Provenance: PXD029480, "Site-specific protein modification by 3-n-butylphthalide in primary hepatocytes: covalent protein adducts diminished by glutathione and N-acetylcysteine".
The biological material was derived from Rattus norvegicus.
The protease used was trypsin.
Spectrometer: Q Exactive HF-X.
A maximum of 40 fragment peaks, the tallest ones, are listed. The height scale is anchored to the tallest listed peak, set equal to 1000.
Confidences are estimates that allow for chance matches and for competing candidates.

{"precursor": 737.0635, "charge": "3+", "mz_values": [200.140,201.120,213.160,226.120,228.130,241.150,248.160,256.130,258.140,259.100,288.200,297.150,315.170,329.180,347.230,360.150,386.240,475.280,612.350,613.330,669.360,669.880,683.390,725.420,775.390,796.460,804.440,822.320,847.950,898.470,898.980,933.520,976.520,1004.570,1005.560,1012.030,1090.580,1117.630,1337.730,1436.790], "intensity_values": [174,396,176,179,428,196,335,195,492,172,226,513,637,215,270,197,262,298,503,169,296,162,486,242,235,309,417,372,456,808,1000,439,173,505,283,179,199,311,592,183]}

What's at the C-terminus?
Lysine [K].

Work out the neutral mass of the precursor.
2208.169 Da; that is (m/z − 1.00728) times 3.

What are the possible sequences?
SVAGVTSGNVGYLAHAIHQVTK
Certainty: very high
Also possible: none

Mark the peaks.
898.470 = y17^2+; 315.170 = b4; 1337.730 = y12; 297.150 = b4-H2O; 1004.570 = y9; 612.350 = y5; 258.140 = b3; 847.950 = y16^2+; 933.520 = y8; 804.440 = y15^2+; 201.120 = internal VT; 248.160 = y2; 1117.630 = y10; 796.460 = y7; 475.280 = y4; 669.360 = y12^2+; 347.230 = y3; 725.420 = y6; 329.180 = internal QVT; 360.150 = internal TSGN; 1436.790 = y13; 1012.030 = y20^2+; 976.520 = y19^2+; 259.100 = internal SGN

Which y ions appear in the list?
y2, y3, y4, y5, y6, y7, y8, y9, y10, y12, y13, y15, y16, y17, y19 and y20.

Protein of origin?
Aspartate aminotransferase, mitochondrial (Got2, P00507), residues 409 to 430.